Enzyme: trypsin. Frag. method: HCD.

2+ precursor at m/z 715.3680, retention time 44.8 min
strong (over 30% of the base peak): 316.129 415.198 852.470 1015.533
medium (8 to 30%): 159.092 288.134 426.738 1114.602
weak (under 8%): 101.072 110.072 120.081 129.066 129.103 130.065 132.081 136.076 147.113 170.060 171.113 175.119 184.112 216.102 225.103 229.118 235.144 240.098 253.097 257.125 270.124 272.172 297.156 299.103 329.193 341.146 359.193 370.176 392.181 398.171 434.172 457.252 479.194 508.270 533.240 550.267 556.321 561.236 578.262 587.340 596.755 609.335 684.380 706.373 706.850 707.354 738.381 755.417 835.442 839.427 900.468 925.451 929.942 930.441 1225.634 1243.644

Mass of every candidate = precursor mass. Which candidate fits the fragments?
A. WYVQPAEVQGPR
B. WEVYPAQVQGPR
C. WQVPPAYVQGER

B, sequence WEVYPAQVQGPR. Counting the matched b and y ions gives 6 for A, 16 for B and 2 for C.

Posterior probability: 0.99
Assignments:
- 175.12: y1
- 272.17: y2
- 329.19: y3
- 457.25: y4
- 556.32: y5
- 684.38: y6
- 755.42: y7
- 852.47: y8
- 426.74: y8^2
- 1015.53: y9
- 508.27: y9^2
- 1114.60: y10
- 1243.64: y11
- 316.13: b2
- 415.20: b3
- 578.26: b4
- 835.44: y8-NH3
- 1225.63: y11-H2O
- 288.13: a2
- 550.27: a4
- 706.85: precursor-NH3^2
- 229.12: int(EV)
- 297.16: int(PAQ)
- 392.18: int(EVY)
- 101.07: imm. Q
- 136.08: imm. Y
- 159.09: imm. W
- 707.35: precursor-NH3^2 iso1